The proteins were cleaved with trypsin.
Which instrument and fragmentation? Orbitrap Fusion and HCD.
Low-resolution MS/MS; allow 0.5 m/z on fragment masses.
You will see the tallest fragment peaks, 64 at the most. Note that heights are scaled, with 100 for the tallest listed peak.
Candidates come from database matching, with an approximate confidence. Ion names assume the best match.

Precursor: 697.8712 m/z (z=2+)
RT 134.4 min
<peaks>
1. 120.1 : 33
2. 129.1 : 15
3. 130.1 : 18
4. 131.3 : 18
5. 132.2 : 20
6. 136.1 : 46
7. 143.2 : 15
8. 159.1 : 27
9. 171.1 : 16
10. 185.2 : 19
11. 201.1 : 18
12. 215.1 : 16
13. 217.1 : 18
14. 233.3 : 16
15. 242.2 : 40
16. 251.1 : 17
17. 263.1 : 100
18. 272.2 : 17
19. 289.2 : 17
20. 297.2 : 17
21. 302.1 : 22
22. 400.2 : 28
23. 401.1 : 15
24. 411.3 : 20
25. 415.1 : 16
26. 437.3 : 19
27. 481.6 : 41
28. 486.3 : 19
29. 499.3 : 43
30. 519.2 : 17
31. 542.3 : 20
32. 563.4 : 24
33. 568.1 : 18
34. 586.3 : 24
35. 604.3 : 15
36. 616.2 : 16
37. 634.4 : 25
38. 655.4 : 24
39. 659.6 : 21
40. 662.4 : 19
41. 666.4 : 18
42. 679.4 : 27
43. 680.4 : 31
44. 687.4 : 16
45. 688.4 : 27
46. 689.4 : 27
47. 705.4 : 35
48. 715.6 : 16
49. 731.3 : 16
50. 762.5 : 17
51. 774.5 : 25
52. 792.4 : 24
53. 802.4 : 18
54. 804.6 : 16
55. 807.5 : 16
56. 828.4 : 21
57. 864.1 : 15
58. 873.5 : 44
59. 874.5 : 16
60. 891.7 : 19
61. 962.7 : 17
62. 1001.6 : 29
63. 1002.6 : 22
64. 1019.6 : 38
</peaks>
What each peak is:
132.2  y1 +I
263.1  y2 +M
159.1  b2 +SA
272.2  b3 +L
400.2  b4 +Q
563.4  b5 +Y
634.4  b6 +A
705.4  b7 +A
792.4  b8 +S
1019.6  b11 +VAG
687.4  b7-18
688.4  b7-17
774.5  b8-18
873.5  b9-18
1001.6  b11-18
136.1  immonium Y
Peptide call: SALQYAASVAGLMI
Confidence: confident, 99%
Mods: none
Molecular formula: C62H103N15O19S
Calculated monoisotopic mass: 1393.7275 Da
Share of listed intensity explained: 35%
Bond coverage: 10 of 13
Specificity: one end was not made by the enzyme